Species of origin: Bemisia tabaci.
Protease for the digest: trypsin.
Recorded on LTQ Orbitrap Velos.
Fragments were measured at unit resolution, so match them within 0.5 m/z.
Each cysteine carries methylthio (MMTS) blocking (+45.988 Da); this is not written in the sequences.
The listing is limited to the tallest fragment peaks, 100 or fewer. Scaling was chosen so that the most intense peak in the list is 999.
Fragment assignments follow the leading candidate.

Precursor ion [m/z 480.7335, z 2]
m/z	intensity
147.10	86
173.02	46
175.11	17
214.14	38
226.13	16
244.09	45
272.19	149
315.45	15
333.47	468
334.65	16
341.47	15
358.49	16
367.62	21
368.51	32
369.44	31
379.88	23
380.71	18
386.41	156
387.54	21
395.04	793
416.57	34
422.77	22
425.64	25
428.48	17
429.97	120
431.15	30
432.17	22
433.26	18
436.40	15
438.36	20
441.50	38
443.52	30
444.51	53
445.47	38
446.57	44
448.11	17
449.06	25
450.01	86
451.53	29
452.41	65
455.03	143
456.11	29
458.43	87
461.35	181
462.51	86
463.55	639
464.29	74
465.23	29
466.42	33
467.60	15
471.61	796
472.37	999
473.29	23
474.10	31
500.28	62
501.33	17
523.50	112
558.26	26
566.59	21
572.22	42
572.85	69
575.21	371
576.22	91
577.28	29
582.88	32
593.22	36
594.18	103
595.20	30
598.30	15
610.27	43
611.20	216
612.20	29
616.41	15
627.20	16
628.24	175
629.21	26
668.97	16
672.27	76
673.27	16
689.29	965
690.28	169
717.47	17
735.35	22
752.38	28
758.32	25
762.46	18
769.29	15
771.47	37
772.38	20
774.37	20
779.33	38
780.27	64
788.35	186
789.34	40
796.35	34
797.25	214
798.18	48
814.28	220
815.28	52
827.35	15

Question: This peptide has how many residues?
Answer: Its length is 8 residues.

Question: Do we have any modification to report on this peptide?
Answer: No reportable modification.

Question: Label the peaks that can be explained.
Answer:
147.10 y_1
173.02 b_2
244.09 a_3
272.19 b_3
333.47 y_2
395.04 y_6^2+
461.35 y_3
471.61 precursor-H2O^2+
500.28 b_5
501.33 b_5 isotope
558.26 y_4-NH3
575.21 y_4
576.22 y_4 isotope
610.27 b_6-H2O
611.20 b_6-NH3
612.20 b_6-NH3 isotope
628.24 b_6
629.21 b_6 isotope
672.27 y_5-NH3
673.27 y_5-NH3 isotope
689.29 y_5
690.28 y_5 isotope
788.35 y_6
789.34 y_6 isotope
796.35 b_7-H2O
797.25 b_7-NH3
798.18 b_7-NH3 isotope
814.28 b_7
815.28 b_7 isotope

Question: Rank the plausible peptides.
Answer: GDVNNQWK (prob. 0.90)